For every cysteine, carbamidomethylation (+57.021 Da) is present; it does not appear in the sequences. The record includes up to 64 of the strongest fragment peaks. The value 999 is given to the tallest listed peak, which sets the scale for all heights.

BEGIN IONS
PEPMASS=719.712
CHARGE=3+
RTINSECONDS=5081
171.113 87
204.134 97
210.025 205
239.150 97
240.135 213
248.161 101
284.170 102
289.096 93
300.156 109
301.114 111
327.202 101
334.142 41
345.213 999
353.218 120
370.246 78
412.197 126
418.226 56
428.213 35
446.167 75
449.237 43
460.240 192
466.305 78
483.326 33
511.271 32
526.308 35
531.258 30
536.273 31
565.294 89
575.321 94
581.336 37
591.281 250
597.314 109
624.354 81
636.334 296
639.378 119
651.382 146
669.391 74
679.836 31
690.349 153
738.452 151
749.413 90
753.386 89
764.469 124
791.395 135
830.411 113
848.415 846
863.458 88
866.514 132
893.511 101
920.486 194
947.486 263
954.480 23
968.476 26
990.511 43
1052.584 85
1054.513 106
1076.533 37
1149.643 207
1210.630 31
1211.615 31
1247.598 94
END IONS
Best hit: QKILDALQGNEVGTVMDPTK
How sure: 99%
Competing matches: none found
PTMs: none
Molecular formula: C92H157N25O32S
Theoretical neutral mass: 2156.1147 Da
Matched intensity: 61%
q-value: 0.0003
Order not shown by the fragments: Q1-I3, D5-A6, L7-Q8, G9-N10, T19-K20
Matched peaks:
345.21: y3
848.42: y8
947.49: y9
591.28: y5
240.14: b2-NH3
460.24: y4
690.35: y6
651.38: b6-H2O
791.40: y7
764.47: b7-H2O
353.22: b3-NH3
830.41: y8-H2O
301.11: GNE internal
597.31: b11-NH3^2+
300.16: LDA internal
248.16: y2
893.51: b8-NH3
327.20: y3-H2O
239.15: b2-H2O
1247.60: y12
466.31: b4-NH3
370.25: b3
669.39: b6
1076.53: y10
581.34: b5-NH3
428.21: DALQ internal
483.33: b4
1210.63: b11

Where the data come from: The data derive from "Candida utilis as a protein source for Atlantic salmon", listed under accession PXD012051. Derived from Salmo salar. Experimental condition: material: blood plasma. The protein sample was treated with trypsin for digestion. Analysis was carried out on Q Exactive.